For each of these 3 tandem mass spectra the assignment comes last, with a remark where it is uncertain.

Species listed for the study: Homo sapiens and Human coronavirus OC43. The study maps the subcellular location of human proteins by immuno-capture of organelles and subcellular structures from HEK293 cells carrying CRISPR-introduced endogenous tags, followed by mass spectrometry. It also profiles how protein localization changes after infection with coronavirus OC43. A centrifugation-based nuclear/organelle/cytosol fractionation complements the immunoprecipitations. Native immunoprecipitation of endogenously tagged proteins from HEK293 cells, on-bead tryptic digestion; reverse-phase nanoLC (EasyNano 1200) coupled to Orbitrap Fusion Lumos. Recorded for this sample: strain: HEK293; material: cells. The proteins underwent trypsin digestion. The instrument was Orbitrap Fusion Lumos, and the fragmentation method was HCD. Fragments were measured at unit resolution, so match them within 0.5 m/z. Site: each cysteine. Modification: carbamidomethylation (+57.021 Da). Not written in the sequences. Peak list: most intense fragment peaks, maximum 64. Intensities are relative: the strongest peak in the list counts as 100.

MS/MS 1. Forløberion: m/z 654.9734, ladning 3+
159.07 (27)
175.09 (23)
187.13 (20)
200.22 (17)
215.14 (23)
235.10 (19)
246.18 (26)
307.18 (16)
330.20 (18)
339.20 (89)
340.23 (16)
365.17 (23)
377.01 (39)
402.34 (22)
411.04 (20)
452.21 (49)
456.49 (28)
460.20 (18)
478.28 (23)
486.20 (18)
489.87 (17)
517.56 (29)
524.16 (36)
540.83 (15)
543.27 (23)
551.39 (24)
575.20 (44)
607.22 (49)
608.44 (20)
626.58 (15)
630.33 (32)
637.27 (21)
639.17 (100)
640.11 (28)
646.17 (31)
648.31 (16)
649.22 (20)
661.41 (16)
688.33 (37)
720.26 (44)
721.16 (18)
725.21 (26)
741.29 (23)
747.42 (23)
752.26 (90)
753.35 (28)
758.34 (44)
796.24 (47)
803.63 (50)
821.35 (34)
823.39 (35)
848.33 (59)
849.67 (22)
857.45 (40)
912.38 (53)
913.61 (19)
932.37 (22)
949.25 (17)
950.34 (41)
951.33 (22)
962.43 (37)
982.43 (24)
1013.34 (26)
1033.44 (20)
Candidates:
* NLHLELTETCLDM[Oxidation]MAR (confidence 0.75)
* NLHLELTETCLDMM[Oxidation]AR (confidence 0.25)
Positional isomers that this scan does not fully resolve.
Matched peaks, assuming the first: 175.09 (y1) | 246.18 (y2) | 365.17 (b3) | 377.01 (y3) | 411.04 (b7++) | 460.20 (b4-H2O) | 478.28 (b4) | 524.16 (y4) | 607.22 (b5) | 639.17 (y5) | 640.11 (y5 isotope) | 649.22 (prec-H2O+++) | 720.26 (b6 or b12++) | 752.26 (y6) | 753.35 (y6 isotope) | 821.35 (b7) | 912.38 (y7) | 932.37 (b8-H2O) | 950.34 (b8) | 951.33 (b8 isotope) | 1013.34 (y8) | 1033.44 (b9-H2O)

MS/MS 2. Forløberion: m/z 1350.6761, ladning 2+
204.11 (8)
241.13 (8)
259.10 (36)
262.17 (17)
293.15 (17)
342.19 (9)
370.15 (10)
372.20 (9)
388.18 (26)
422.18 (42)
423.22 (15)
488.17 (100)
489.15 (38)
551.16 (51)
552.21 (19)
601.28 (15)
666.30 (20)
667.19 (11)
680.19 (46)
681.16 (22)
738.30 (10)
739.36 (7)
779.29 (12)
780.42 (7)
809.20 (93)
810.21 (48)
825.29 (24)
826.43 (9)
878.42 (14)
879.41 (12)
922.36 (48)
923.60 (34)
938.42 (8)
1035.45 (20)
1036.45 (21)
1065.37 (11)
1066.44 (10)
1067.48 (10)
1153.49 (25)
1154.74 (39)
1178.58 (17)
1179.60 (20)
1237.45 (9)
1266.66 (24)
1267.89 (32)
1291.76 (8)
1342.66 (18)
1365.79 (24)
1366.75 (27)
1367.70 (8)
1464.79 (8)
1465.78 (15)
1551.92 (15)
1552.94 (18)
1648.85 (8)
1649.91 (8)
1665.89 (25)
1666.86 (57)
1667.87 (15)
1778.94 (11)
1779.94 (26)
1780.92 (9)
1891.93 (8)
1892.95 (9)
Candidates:
* [Gln->pyro-Glu]-QFYEEELINSVVISQLSHIPEDK (confidence 0.99)
Chemical formula: C122H186N28O41 | Bond coverage: 18 of 22 | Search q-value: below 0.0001
Matched peaks: 241.13 (b2-H2O) | 259.10 (b2) | 262.17 (y2) | 422.18 (b3) | 423.22 (b3 isotope) | 488.17 (y4) | 489.15 (y4 isotope) | 551.16 (b4) | 552.21 (b4 isotope) | 601.28 (y5) | 680.19 (b5) | 681.16 (b5 isotope) | 738.30 (y6) | 809.20 (b6) | 810.21 (b6 isotope) | 825.29 (y7) | 826.43 (y7 isotope) | 922.36 (b7) | 938.42 (y8) | 1035.45 (b8) | 1153.49 (y10) | 1266.66 (y11) | 1365.79 (y12) | 1464.79 (y13) | 1551.92 (y14) | 1648.85 (y15-NH3) | 1649.91 (y15-NH3 isotope) | 1665.89 (y15) | 1778.94 (y16) | 1891.93 (y17) | 1892.95 (y17 isotope)

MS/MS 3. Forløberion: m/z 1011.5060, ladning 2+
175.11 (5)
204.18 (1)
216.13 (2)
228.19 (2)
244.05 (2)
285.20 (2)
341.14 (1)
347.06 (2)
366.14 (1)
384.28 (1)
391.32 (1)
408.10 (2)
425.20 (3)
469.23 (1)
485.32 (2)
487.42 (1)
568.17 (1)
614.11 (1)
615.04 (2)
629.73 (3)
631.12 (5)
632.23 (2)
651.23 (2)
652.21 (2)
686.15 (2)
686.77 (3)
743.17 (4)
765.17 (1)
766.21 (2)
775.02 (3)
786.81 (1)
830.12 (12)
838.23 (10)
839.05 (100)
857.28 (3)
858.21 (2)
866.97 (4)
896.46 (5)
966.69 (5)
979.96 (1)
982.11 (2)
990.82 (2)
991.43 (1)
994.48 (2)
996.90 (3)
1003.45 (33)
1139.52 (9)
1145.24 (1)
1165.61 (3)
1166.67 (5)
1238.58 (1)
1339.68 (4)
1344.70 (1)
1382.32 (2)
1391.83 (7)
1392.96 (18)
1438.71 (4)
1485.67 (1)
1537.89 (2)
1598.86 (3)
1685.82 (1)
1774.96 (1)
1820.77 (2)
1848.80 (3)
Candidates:
* CADQRPESSLLNLISYR (confidence 0.99)
Chemical formula: C85H140N26O29S | Bond coverage: 6 of 16 | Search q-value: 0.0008
Matched peaks: 175.11 (y1) | 347.06 (b3) | 408.10 (y3-NH3) | 425.20 (y3) | 631.12 (b5) | 632.23 (b5 isotope) | 838.23 (y14++) | 857.28 (b7) | 896.46 (y15++) | 1003.45 (prec-NH3++) | 1165.61 (y10) | 1391.83 (y12)